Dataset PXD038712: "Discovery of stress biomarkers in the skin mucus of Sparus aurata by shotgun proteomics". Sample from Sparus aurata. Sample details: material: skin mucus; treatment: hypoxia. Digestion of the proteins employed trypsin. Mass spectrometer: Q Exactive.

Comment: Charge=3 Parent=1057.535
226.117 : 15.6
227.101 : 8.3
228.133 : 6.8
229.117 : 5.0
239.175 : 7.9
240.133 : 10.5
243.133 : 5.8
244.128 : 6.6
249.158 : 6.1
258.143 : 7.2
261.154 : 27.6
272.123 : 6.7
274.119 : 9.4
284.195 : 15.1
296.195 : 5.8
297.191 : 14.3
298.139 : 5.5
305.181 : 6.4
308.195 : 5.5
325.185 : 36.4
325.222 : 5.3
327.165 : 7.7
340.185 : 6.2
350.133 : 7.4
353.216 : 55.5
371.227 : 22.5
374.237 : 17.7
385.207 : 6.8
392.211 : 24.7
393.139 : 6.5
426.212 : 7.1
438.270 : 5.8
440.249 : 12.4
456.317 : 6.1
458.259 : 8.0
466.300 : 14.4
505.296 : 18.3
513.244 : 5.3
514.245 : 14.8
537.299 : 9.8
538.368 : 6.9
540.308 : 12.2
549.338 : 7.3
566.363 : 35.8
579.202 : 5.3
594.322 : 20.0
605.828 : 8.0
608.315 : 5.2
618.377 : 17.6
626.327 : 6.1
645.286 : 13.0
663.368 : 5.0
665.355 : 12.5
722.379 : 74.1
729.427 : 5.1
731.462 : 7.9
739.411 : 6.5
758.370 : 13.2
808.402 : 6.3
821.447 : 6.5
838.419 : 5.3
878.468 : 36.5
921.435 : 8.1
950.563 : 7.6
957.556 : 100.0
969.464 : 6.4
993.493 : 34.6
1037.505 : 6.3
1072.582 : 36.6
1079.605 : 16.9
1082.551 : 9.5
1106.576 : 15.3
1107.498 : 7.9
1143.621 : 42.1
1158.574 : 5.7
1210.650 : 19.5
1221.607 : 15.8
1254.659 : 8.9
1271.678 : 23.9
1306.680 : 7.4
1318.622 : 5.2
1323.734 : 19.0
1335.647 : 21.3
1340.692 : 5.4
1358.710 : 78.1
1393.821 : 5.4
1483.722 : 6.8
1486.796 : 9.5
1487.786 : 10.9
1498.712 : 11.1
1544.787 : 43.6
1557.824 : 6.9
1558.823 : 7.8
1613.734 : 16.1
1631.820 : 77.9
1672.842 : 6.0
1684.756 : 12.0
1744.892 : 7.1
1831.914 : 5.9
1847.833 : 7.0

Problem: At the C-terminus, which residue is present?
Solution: Lysine, symbol K.

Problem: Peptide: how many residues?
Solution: A total of 30 residues.

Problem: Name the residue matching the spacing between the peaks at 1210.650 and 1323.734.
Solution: For a gap of 113.084, the match is leucine or isoleucine (L/I), with residue mass 113.084.

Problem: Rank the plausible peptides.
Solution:
1. KLPAGVPSSLEMLYADYNDIDGVGAGYLNK, probability 0.90

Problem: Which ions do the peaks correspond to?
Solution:
- 261.154: y2
- 374.237: y3
- 537.299: y4
- 594.322: y5
- 665.355: y6
- 722.379: y7
- 821.447: y8
- 878.468: y9
- 993.493: y10
- 1106.576: y11
- 1221.607: y12
- 1335.647: y13
- 1498.712: y14
- 1613.734: y15
- 1684.756: y16
- 1847.833: y17
- 566.363: b6
- 950.563: b10
- 1079.605: b11
- 540.308: b11²⁺
- 1210.650: b12
- 605.828: b12²⁺
- 1323.734: b13
- 1486.796: b14
- 1557.824: b15
- 1672.842: b16
- 244.128: y2-NH3
- 1318.622: y13-NH3
- 549.338: b6-NH3
- 538.368: a6
- 226.117: internal-PAG
- 228.133: internal-AGV
- 272.123: internal-PSS
- 325.185: internal-PAGV
- 350.133: internal-YAD
- 385.207: internal-PSSL
- 393.139: internal-DYN
- 514.245: internal-PSSLE
- 645.286: internal-PSSLEM
- 1558.823: b15 iso1